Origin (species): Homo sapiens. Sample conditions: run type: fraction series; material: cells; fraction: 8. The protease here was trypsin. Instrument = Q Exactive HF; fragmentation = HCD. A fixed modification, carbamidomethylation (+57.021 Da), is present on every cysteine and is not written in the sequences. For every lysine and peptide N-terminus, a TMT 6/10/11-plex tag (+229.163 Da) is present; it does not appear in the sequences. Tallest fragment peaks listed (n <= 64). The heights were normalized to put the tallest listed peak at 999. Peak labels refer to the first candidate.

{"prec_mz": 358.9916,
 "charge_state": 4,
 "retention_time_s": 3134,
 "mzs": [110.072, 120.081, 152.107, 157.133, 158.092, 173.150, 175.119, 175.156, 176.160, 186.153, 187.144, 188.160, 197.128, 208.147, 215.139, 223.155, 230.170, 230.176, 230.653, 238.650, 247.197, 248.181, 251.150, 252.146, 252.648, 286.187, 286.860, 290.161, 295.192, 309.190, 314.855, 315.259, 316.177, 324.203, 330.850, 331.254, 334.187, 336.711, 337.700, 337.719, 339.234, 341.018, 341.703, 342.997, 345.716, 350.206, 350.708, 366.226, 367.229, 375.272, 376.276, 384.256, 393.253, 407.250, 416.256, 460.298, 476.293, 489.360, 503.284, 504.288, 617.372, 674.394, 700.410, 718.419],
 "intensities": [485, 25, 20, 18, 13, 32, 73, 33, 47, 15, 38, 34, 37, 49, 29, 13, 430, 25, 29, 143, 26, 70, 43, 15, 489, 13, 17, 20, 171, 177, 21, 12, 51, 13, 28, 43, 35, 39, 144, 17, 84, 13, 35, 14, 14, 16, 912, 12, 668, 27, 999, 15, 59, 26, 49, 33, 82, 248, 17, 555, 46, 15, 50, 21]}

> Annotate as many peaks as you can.
y1 +K	376.276
y2 +L	489.360
b1 +H	367.229
b2 +H	504.288
b2^2	252.648
b3 +L	617.372
b3^2	309.190
b4 +T	718.419
b5^2 +L	416.256
b4-H2O	700.410
b4-H2O^2	350.708
b5-H2O^2	407.250
a1	339.234
a2	476.293
internal LT-CO	187.144
internal LT-H2O	197.128
internal LT	215.139
internal HL-CO	223.155
internal HL	251.150
imm(H)	110.072
intact tag	230.170

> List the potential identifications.
HHLTLLLK
Chance of being right: 0.99
Other candidates: none

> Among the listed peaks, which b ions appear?
b1, b2, b3, b4 and b5.

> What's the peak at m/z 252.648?
You are looking at b2^2 at m/z 252.648, which corresponds to the first 2 residues (HH), charge 2+.

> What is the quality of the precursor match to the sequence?
Since the calculated m/z is 358.9906, the error works out to +2.9 ppm.

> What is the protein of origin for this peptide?
Nuclear receptor-binding protein (NRBP1, Q9UHY1), residues 460 to 467.